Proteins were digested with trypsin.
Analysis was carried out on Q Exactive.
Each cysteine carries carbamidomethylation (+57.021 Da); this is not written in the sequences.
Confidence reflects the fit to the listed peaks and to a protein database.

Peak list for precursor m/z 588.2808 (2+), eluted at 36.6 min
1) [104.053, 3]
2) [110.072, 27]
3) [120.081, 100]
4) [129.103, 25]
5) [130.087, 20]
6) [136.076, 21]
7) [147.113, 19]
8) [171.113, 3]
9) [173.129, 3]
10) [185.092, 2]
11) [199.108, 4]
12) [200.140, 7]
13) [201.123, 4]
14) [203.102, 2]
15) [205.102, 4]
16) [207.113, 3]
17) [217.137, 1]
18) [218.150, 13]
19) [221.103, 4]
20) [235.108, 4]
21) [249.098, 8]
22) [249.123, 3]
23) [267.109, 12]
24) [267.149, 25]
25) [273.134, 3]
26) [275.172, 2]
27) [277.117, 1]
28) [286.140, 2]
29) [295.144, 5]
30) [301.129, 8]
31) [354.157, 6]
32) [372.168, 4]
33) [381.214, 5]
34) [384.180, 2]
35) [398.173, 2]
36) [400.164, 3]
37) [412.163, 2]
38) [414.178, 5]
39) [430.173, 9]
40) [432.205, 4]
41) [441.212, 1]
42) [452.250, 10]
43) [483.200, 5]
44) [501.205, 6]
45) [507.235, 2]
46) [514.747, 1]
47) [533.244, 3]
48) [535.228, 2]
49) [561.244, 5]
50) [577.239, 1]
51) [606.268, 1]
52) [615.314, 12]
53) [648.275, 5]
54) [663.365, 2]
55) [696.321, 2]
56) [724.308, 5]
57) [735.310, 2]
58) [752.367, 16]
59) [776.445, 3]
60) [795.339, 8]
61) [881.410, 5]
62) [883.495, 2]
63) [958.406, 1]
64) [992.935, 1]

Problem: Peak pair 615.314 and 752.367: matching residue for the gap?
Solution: Between the peaks lies a gap of 137.053, matching histidine (H), for which the residue mass is 137.059.

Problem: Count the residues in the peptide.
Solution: Length: 9 residues.

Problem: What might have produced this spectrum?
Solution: FFEHYAYAK
Conf.: 0.99

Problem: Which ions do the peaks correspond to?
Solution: immonium H at 110.07; immonium F at 120.08; y1-H2O at 129.10; y1-NH3 at 130.09; immonium Y at 136.08; y1 at 147.11; y2-H2O at 200.14; y2-NH3 at 201.12; int YA-CO at 207.11; y2 at 218.15; int YA at 235.11; int EH-H2O at 249.10; int FE-CO at 249.12; int EH at 267.11; a2 at 267.15; int HY-CO at 273.13; int FE at 277.12; b2 at 295.14; int HY at 301.13; int HYA at 372.17; y3 at 381.21; b6++ at 398.17; int EHY-H2O at 412.16; int FEH at 414.18; int EHY at 430.17; y7-H2O++ at 432.21; y7++ at 441.21; y4 at 452.25; int EHYA at 501.21; y8++ at 514.75; int HYAY at 535.23; b4 at 561.24; int FEHY at 577.24; y5 at 615.31; b5 at 724.31; y6 at 752.37; b6 at 795.34; y7 at 881.41; b7 at 958.41

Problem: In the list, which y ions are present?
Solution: y1, y2, y3, y4, y5, y6, y7 and y8.

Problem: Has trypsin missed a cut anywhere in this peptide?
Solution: Count: 0.

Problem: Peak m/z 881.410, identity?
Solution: m/z 881.410 represents y7, namely the last 7 residues (EHYAYAK), charge 1+.